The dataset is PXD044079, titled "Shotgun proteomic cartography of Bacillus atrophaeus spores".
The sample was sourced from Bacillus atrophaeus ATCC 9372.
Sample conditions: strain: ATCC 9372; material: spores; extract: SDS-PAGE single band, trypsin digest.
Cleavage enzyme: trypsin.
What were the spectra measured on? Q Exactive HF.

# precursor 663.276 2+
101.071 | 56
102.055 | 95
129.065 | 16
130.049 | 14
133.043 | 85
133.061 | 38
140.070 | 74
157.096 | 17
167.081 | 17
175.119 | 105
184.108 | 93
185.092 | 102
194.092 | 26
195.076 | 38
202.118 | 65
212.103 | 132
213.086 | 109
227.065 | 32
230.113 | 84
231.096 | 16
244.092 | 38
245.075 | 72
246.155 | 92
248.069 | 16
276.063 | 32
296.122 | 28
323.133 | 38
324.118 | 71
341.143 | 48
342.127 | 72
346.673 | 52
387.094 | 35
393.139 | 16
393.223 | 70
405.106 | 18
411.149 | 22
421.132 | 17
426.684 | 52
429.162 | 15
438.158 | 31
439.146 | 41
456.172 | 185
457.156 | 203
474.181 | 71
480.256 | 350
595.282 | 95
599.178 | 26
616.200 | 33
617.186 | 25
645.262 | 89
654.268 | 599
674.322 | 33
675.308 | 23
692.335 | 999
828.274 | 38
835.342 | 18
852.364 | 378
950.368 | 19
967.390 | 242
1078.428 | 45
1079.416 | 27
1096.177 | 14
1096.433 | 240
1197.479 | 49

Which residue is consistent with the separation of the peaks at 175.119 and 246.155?
Subtraction gives 71.036, which matches the residue mass of alanine (A) (71.037).

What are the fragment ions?
y1 175.119, y2 246.155, y3 393.223, y4 480.256, y5 595.282, y6 692.335, y6 2+ 346.673, y7 852.364, y7 2+ 426.684, y8 967.390, y9 1096.433, y10 1197.479, b2 230.113, b4 474.181, y6-H2O 674.322, y6-NH3 675.308, y7-NH3 835.342, y8-NH3 950.368, y9-H2O 1078.428, y9-NH3 1079.416, b2-H2O 212.103, b2-NH3 213.086, b3-H2O 341.143, b3-NH3 342.127, b4-H2O 456.172, b4-NH3 457.156, b5-H2O 616.200, b5-NH3 617.186, b7-H2O 828.274, a1 101.071, a2 202.118, prec-H2O 2+ 654.268, int. ED-H2O 227.065, int. TE 231.096, int. ED 245.075, int. DC[+57.0215]-CO 248.069, int. DC[+57.0215] 276.063, int. EDC[+57.0215]-H2O 387.094, int. EDC[+57.0215] 405.106, imm(E) 102.055, imm(C(cam)) 133.043

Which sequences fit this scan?
1) QTEDC[+57.0215]PDSFAR	99%

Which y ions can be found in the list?
y1, y2, y3, y4, y5, y6, y7, y8, y9 and y10.